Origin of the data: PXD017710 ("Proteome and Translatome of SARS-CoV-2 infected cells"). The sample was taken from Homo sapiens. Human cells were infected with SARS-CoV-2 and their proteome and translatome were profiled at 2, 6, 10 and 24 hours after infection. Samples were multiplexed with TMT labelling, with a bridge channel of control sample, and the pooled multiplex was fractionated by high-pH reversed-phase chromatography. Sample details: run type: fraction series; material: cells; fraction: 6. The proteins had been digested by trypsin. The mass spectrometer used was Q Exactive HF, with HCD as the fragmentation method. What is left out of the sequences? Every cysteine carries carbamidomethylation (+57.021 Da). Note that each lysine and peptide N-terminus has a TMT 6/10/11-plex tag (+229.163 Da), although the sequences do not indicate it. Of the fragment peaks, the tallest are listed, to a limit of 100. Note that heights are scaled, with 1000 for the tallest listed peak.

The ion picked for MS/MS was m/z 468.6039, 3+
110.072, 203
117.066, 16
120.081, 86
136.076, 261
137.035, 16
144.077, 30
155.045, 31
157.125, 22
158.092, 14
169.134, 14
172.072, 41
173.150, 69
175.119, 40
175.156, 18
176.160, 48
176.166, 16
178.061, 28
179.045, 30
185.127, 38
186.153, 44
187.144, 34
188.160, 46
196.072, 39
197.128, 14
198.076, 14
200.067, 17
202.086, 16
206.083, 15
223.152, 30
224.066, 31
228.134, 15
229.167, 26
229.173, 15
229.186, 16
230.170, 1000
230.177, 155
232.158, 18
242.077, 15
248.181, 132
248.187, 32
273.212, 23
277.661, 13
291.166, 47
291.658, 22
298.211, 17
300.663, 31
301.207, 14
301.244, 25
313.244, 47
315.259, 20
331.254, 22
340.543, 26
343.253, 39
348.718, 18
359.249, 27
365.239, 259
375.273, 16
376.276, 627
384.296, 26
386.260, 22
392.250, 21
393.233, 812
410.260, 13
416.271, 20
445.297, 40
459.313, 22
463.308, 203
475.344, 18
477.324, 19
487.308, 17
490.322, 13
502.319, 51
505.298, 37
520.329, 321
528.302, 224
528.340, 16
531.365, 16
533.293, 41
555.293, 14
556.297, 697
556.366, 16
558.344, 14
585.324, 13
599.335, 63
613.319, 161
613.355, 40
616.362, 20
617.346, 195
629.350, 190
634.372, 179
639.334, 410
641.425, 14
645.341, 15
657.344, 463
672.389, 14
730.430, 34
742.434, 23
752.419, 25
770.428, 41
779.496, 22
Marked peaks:
- y1, 376.276
- y2, 463.308
- y2++, 232.158
- y3, 520.329
- y4, 634.372
- b1, 393.233
- b2, 556.297
- b3, 657.344
- b4, 770.428
- y1-NH3, 359.249
- y2-H2O, 445.297
- y2-H2O++, 223.152
- y3-H2O, 502.319
- y4-H2O, 616.362
- y4-NH3, 617.346
- y5-NH3, 730.430
- b3-H2O, 639.334
- b4-H2O, 752.419
- a1, 365.239
- a2, 528.302
- a3, 629.350
- a4, 742.434
- NG-CO internal, 144.077
- NG internal, 172.072
- LN internal, 228.134
- imm(Y), 136.076
- intact tag, 230.170
Peptide: YYTLNGSK (prob. 99%)
Modifications: only the fixed ones | Cleavages seen: 7 of 7 | Source protein: Very long-chain specific acyl-CoA dehydrogenase, mitochondrial (ACADVL, P49748) | Protein's organism: Homo sapiens | Measured neutral mass: 1402.790 Da | Stretches of unproven order: none